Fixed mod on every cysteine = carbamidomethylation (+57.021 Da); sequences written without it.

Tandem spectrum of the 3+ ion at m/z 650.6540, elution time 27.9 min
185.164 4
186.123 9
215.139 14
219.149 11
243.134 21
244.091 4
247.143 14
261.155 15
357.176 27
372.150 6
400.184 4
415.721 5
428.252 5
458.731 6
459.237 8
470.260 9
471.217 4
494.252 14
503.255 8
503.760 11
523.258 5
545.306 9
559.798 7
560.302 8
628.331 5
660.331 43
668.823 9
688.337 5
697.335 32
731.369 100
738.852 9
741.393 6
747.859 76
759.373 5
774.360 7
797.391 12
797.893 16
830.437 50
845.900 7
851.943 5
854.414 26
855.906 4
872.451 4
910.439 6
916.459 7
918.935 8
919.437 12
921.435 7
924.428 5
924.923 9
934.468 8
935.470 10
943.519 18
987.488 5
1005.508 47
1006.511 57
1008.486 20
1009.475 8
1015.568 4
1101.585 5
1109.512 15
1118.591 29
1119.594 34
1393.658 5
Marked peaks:
mz,ion
523.258,y4
774.360,y6
921.435,y7
1109.512,y9
668.823,y12++
1393.658,y13
697.335,y13++
747.859,y14++
797.391,y15++
854.414,y16++
918.935,y17++
243.134,b2
357.176,b3
688.337,y13-H2O++
738.852,y14-H2O++
845.900,y16-NH3++
215.139,a2
797.893,y15++ isotope
919.437,y17++ isotope
Possible peptides:
1) IENVTGGGLTSFNHYANR (99%)
PTMs: none
Molecular formula: C84H128N26O28
Theoretical neutral mass: 1948.9391 Da
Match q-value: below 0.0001
Protein: SPBc2 prophage-derived glycosyltransferase SunS (sunS2, A0A0D8FQT3)
Location: 307-324
Organism: Ferrimicrobium acidiphilum
Measured neutral mass: 1948.940 Da
Stretches of unproven order: G7-L9, T10-S11, N13-H14, Y15-R18

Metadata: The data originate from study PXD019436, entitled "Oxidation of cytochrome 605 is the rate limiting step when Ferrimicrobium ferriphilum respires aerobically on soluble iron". Sample: Ferrimicrobium acidiphilum DSM 19497. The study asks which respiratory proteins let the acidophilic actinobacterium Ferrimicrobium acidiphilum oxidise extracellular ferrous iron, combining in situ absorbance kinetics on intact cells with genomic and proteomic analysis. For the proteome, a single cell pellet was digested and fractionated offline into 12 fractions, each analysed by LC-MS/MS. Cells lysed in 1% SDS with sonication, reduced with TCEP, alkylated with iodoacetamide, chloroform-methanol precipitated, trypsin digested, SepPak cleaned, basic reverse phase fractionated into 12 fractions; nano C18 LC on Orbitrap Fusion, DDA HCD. Experimental condition: strain: DSM 19497; material: cells. Digestion: trypsin. Recorded with HCD fragmentation (instrument: Orbitrap Fusion).